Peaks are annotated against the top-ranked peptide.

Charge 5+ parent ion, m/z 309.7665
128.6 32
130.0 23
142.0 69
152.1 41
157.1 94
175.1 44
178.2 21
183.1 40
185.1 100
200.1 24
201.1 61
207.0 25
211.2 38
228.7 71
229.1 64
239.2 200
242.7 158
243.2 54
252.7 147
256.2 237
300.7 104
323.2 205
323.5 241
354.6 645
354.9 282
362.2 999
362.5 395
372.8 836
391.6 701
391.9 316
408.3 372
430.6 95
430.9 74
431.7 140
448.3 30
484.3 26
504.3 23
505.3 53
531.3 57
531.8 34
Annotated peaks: 175.1: y1 +R; 431.7: y8++; 531.3: y10++ +AQ; 354.6: y10+++; 430.6: y12+++ +VE; 256.2: b2 +VR; 484.3: b4 +VE; 242.7: b4++; 157.1: y1-H2O; 239.2: b2-NH3
Rank 1: VRVEAQIHGGGHER
Posterior probability: 90%
Modifications: none | Elemental formula: C64H105N25O20 | Calculated mass: 1543.7968 Da | Mass error: -0.4 ppm | Intensity explained: 24% | Bonds covered: 4 of 13 | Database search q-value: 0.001 | Protein's organism: Acidithiobacillus caldus | Observed mass: 1543.796 Da | Order taken from the database: V1-R2, V3-E4, A5-Q6, I7-E13

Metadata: Species sampled: Acidithiobacillus caldus. Conditions of this sample: material: planktonic cells. Proteins were cut into peptides with trypsin. Instrument | LTQ Orbitrap Elite. The fragment scans are low resolution (about ±0.5 m/z).